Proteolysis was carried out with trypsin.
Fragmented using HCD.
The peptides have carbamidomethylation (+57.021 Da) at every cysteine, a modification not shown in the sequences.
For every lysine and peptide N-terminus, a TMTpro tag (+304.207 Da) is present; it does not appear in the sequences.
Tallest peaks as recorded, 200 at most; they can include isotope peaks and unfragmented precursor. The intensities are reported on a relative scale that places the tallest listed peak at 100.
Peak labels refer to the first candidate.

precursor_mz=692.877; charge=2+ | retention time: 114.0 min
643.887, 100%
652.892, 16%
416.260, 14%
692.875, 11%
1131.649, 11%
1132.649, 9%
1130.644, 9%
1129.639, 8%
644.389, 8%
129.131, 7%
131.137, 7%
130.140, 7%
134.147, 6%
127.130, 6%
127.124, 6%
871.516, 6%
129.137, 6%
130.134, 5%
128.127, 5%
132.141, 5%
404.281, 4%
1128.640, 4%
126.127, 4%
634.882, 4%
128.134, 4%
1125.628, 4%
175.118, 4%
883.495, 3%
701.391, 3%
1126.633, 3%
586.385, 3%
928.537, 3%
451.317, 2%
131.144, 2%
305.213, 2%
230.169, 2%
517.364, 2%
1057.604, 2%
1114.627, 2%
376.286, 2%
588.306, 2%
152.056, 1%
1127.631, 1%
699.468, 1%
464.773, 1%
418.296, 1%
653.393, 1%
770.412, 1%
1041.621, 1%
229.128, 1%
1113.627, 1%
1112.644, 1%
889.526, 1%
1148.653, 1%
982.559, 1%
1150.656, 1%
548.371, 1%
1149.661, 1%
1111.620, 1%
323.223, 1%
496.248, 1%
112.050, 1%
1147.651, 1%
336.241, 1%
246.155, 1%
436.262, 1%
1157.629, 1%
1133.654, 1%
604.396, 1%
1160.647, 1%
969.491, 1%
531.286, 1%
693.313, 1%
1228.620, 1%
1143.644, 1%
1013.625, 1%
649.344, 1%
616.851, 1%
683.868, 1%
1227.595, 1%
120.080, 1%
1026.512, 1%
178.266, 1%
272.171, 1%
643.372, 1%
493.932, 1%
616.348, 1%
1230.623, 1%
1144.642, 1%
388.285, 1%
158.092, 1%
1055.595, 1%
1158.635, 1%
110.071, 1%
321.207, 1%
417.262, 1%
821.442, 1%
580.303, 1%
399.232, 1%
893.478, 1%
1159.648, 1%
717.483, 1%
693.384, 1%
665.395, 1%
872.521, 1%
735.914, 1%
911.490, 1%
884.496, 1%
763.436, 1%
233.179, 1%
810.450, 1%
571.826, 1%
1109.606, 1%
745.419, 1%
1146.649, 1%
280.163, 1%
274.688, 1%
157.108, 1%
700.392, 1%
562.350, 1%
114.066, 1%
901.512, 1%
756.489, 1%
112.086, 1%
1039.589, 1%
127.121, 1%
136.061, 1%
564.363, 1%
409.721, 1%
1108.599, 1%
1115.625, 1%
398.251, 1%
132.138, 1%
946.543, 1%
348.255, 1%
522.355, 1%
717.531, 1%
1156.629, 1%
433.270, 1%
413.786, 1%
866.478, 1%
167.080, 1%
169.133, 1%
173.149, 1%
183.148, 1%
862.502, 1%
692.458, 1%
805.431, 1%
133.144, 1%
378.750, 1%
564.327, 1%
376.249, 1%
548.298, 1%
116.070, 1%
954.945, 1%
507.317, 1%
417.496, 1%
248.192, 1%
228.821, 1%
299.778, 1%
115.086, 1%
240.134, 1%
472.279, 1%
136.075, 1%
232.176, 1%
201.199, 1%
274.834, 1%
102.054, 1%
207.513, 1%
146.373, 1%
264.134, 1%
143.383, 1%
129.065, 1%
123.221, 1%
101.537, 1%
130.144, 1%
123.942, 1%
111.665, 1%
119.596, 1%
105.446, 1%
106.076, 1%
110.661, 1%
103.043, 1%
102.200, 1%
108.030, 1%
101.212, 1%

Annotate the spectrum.
175.118 y1 +R, 246.155 y2 +A, 416.260 y4 +GI, 531.286 y5 +D, 588.306 y6 +G, 701.391 y7 +I, 404.281 b1 +V, 517.364 b2 +L, 969.491 b6, 1026.512 b7 +G, 157.108 y1-H2O, 158.092 y1-NH3, 229.128 y2-NH3, 398.251 y4-H2O, 399.232 y4-NH3, 770.412 y8-H3PO4, 883.495 y9-H3PO4, 586.385 b3-H3PO4, 699.468 b4-H3PO4, 756.489 b5-H3PO4, 871.516 b6-H3PO4, 928.537 b7-H3PO4, 1041.621 b8-H3PO4, 376.286 a1, 643.887 precursor-H3PO4²⁺, 683.868 precursor-H2O²⁺, 692.875 precursor²⁺, 112.086 R-NH3 immonium, 305.213 whole tag, 126.127 tag reporter, 127.121 tag reporter, 127.124 tag reporter, 127.130 tag reporter, 128.127 tag reporter, 128.134 tag reporter, 129.131 tag reporter, 129.137 tag reporter, 130.134 tag reporter, 130.140 tag reporter, 130.144 tag reporter, 131.137 tag reporter, 131.144 tag reporter, 132.138 tag reporter, 132.141 tag reporter, 133.144 tag reporter, 134.147 tag reporter, 417.262 y4 13C, 644.389 precursor-H3PO4²⁺ 13C, 872.521 b6-H3PO4 13C, 884.496 y9-H3PO4 13C

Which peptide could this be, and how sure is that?
VLS(ph)IGDGIAR
Match confidence: firm
Other possibilities: -

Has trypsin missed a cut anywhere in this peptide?
No, none.

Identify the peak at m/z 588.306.
m/z 588.306, ion y6, the last 6 residues (GDGIAR), charge 1+.

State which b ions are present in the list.
b1, b2, b6 and b7.